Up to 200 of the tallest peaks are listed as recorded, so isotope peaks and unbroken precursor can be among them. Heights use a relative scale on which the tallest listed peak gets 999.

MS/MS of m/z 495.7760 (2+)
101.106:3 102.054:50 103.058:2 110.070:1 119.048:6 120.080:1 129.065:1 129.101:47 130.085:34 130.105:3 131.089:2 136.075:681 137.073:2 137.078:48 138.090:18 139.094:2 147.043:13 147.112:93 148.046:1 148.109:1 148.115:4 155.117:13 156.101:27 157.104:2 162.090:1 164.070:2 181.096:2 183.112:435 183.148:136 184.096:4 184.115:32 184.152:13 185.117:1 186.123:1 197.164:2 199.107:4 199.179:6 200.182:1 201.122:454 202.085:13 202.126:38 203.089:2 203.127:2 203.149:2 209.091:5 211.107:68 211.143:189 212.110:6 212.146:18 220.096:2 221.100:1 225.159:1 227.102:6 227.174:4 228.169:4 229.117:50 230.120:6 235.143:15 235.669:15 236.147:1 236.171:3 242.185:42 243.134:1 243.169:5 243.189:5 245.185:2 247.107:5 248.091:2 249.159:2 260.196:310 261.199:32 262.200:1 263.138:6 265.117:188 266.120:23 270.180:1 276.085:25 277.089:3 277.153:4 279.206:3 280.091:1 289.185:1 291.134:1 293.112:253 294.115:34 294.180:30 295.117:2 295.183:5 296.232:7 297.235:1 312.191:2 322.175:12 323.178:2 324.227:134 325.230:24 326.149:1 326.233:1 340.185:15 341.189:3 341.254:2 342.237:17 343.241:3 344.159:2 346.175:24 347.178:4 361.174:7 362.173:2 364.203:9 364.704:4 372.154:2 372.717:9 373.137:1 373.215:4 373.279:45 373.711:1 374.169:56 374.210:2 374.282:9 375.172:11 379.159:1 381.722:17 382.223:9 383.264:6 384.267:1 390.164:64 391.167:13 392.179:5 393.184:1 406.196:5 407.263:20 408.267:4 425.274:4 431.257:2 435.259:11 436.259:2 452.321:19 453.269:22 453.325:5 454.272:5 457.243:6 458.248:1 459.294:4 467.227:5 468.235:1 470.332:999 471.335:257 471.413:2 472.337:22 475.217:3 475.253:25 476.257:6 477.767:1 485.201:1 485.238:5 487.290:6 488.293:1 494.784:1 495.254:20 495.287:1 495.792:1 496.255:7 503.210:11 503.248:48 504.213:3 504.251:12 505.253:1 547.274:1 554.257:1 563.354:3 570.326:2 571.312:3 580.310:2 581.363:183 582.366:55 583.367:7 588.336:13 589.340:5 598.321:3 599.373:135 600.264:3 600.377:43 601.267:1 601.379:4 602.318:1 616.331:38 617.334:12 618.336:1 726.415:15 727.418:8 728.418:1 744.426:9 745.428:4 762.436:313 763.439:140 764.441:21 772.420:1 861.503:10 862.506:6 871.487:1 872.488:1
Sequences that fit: {"EVYEPILK": "99%"}
Elemental formula: C47H75N9O14
Monoisotopic mass: 989.5433 Da
Error: -6.0 ppm
Share of listed intensity explained: 84%
Bond coverage: 7 of 7
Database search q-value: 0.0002
Precursor neutral mass: 989.537 Da
Assigned peaks: 101.106 is imm. K, 102.054 is a1, 103.058 is a1 M+1, 129.101 is y1-18, 130.085 is y1-17, 130.105 is y1-18 M+1, 131.089 is y1-17 M+1, 136.075 is imm. Y, 137.078 is imm. Y M+1, 147.112 is y1, 148.115 is y1 M+1, 183.148 is int(PI-28), 184.152 is int(PI-28) M+1, 199.107 is int(EP-28), 199.179 is int(IL-28), 200.182 is int(IL-28) M+1, 201.122 is a2, 202.126 is a2 M+1, 203.127 is a2 M+2, 209.091 is int(EP-18), 211.107 is b2-18, 211.143 is int(PI), 212.110 is b2-18 M+1, 212.146 is int(PI) M+1, 227.102 is int(EP), 227.174 is int(IL), 229.117 is b2, 230.120 is b2 M+1, 235.143 is int(VY-28), 235.669 is y4^2, 236.147 is int(VY-28) M+1, 236.171 is y4^2 M+1, 242.185 is y2-18, 243.169 is y2-17, 243.189 is y2-18 M+1, 260.196 is y2, 261.199 is y2 M+1, 262.200 is y2 M+2, 263.138 is int(VY), 265.117 is int(YE-28), 266.120 is int(YE-28) M+1, 293.112 is int(YE), 294.115 is int(YE) M+1, 295.117 is int(YE) M+2, 322.175 is int(EPI-18), 323.178 is int(EPI-18) M+1, 324.227 is int(PIL), 325.230 is int(PIL) M+1, 326.233 is int(PIL) M+2, 340.185 is int(EPI), 341.189 is int(EPI) M+1, 372.154 is int(YEP-18), 372.717 is y6-18^2, 373.215 is y6-18^2 M+1, 373.279 is y3, 374.169 is b3-18, 375.172 is b3-18 M+1, 381.722 is y6^2, 382.223 is y6^2 M+1, 390.164 is int(YEP), 391.167 is int(YEP) M+1, 392.179 is b3, 393.184 is b3 M+1, 431.257 is y7^2, 452.321 is y4-18, 453.269 is int(EPIL), 453.325 is y4-18 M+1, 454.272 is int(EPIL) M+1, 470.332 is y4, 471.335 is y4 M+1, 472.337 is y4 M+2, 503.210 is b4-18, 503.248 is int(YEPI), 504.213 is b4-18 M+1, 504.251 is int(YEPI) M+1, 505.253 is int(YEPI) M+2, 581.363 is y5-18, 582.366 is y5-18 M+1, 583.367 is y5-18 M+2, 599.373 is y5, 600.264 is b5-18, 600.377 is y5 M+1, 601.267 is b5-18 M+1, 601.379 is y5 M+2, 744.426 is y6-18, 745.428 is y6-18 M+1, 762.436 is y6, 763.439 is y6 M+1, 764.441 is y6 M+2, 861.503 is y7, 862.506 is y7 M+1

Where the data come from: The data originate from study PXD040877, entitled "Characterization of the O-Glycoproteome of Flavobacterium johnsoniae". Organism of origin: Flavobacterium johnsoniae UW101. The sample: strain: UW101; material: soluble fraction; extract: SDS-PAGE gel bands, trypsin digest. Enzymatic digestion was performed using trypsin. Mass spectrometer used: Orbitrap Fusion Lumos.